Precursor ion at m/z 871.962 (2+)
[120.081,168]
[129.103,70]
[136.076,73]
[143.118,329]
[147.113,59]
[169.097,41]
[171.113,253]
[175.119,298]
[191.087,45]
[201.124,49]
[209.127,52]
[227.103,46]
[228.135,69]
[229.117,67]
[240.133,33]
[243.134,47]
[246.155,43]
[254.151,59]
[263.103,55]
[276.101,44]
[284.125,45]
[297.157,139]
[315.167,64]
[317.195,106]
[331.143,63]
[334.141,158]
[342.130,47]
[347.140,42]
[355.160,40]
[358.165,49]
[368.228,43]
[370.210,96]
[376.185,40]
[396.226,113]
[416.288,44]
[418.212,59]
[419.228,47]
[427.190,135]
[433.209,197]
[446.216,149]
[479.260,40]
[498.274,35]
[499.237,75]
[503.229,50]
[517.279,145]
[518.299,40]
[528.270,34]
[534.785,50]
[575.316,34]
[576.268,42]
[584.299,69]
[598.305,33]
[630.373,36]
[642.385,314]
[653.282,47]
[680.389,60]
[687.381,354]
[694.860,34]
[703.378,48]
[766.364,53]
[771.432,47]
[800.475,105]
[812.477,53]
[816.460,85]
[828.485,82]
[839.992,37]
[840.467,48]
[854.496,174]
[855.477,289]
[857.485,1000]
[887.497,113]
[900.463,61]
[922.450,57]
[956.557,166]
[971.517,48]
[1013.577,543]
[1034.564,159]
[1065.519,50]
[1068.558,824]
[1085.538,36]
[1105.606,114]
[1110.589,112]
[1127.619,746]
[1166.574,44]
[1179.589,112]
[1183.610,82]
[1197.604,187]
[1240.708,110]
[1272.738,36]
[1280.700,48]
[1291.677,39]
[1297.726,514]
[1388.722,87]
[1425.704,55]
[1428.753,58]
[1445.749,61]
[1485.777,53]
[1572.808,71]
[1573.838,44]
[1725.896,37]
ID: AVSGMGLNGVGLGIAEAAR
How sure: secure
Formula: C73H127N23O24S
Intensity explained: 47%
Bond coverage: 15 of 18
Organism: Streptomyces rimosus
Neutral mass: 1741.909 Da
Fragment assignments:
  175.119 y_1
  246.155 y_2
  317.195 y_3
  517.279 y_5
  687.381 y_7
  800.475 y_8
  857.485 y_9
  956.557 y_10
  1013.577 y_11
  1127.619 y_12
  1240.708 y_13
  1297.726 y_14
  1428.753 y_15
  1485.777 y_16
  1572.808 y_17
  171.113 b_2
  315.167 b_4
  503.229 b_6
  840.467 y_9-NH3
  1110.589 y_12-NH3
  1280.700 y_14-NH3
  240.133 b_3-H2O
  297.157 b_4-H2O
  598.305 b_7-H2O
  143.118 a_2
  228.135 int(LN)
  276.101 int(SGM)

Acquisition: Source organism: Streptomyces rimosus subsp. rimosus. Sample details: material: cells. Digestion of the proteins employed trypsin. Run on Q Exactive HF. Note that fragments of known charge are reported as if singly charged.